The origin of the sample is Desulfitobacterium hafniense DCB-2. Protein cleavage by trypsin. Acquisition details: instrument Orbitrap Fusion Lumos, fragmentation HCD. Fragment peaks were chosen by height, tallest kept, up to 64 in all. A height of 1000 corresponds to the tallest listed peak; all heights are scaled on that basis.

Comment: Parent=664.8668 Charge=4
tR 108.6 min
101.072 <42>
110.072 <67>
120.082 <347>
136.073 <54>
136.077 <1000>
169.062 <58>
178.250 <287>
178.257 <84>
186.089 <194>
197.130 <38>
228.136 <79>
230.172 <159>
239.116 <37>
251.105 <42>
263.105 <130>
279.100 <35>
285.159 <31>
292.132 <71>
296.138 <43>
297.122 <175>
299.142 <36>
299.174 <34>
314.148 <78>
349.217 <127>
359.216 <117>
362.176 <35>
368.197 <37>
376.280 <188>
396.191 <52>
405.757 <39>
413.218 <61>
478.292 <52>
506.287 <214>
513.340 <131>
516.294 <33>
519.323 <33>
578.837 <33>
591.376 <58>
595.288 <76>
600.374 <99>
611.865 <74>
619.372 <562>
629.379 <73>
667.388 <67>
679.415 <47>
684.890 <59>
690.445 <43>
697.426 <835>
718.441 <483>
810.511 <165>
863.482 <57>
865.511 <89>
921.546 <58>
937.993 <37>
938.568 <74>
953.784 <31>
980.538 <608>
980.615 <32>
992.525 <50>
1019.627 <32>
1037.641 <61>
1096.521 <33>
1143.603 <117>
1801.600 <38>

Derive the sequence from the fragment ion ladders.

A precursor at m/z 664.8668 with charge 4+ means a neutral mass of 2655.438 Da.

y series (read from the C-terminus; start 19.018, water plus a proton):
y1 376.280: +357.262 = K(+229.16)
y2 513.340: +137.060 = H
y3 600.374: +87.034 = S
y4 697.426: +97.052 = P
y5 810.511: +113.085 = L/I
y6 938.568: +128.057 = Q
y7 1037.641: +99.073 = V
Intact peptide (MH+) less the final y ion: 1618.80 = an unresolved gap

The b ladder begins at 1.007 (a proton) and is read from the N-terminus:
b1 359.216: +358.209 = E with the terminal +229.16
b2 506.287: +147.071 = F
b3 619.372: +113.085 = L/I
b4 718.441: +99.069 = V
b5 865.511: +147.070 = F
b6 980.538: +115.027 = D
b7 1143.603: +163.065 = Y

Joining the ladders at b 1143.603 and y 1037.641: 476.21 = an unresolved gap

Putting the steps together: [+229.1629]-EFLVFDY{476.21}VQLPSHK[+229.1629]. This is not a full sequence. Leu and Ile weigh the same, so both are written L.

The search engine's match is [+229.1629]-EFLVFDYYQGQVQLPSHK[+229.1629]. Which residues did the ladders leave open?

- YQGQ: calculated 476.202, observed 476.21
The peptide's calculated mass is 2655.410 Da.

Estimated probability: 0.99
Fragment matches: 136.077 is immonium Y | 697.426 is y4 | 980.538 is b6 | 619.372 is b3 | 718.441 is b4 | 120.082 is immonium F | 506.287 is b2 | 186.089 is internal-QG | 376.280 is y1 | 810.511 is y5 | 230.172 is whole tag | 513.340 is y2 | 263.105 is internal-FD | 349.217 is y4++ | 359.216 is b1 | 1143.603 is b7 | 600.374 is y3 | 865.511 is b5 | 228.136 is internal-QV | 314.148 is internal-QGQ | 611.865 is y9++ | 938.568 is y6 | 292.132 is internal-YQ | 110.072 is immonium H | 667.388 is y10-NH3++ | 1037.641 is y7 | 413.218 is internal-QGQV | 921.546 is y6-NH3 | 591.376 is a3 | 478.292 is a2 | 679.415 is y4-H2O | 690.445 is a4 | 101.072 is immonium Q | 251.105 is internal-DY-CO | 405.757 is y5++ | 362.176 is internal-VFD | 279.100 is internal-DY | 519.323 is y7++ | 1019.627 is y7-H2O | 285.159 is internal-GQV